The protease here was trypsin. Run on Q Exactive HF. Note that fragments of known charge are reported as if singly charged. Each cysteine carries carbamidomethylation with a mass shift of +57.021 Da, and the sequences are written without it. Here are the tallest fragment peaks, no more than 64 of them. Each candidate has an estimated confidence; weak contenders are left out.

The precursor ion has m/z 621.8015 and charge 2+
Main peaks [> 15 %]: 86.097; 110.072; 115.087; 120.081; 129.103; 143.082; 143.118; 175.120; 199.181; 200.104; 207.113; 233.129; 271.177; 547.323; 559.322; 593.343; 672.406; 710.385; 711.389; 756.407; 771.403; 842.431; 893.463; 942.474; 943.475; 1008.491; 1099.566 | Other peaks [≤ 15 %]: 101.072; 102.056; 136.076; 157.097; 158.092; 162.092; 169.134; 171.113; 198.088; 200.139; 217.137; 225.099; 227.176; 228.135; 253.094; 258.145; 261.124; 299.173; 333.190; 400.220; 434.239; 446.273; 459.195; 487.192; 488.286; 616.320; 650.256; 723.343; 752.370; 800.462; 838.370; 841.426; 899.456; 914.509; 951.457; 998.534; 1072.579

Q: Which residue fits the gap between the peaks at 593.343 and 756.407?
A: Delta = 163.064; match: tyrosine (Y) (residue mass 163.063).

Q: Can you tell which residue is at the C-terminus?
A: Arginine (R)

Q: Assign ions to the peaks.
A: 175.120 y1+ +R, 446.273 y4+ +GTL, 593.343 y5+ +F, 756.407 y6+ +Y, 893.463 y7+ +H, 1008.491 y8+ +D, 487.192 b4+, 650.256 b5+ +Y, 158.092 y1-NH3+, 271.177 y2-NH3+, 207.113 a2+, 86.097 imm. L/I, 110.072 imm. H, 120.081 imm. F, 136.076 imm. Y

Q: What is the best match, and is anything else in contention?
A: SFDHYFGTLR [secure, 99%]

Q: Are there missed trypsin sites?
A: Missed sites: 0.

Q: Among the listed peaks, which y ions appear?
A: y1, y4, y5, y6, y7 and y8.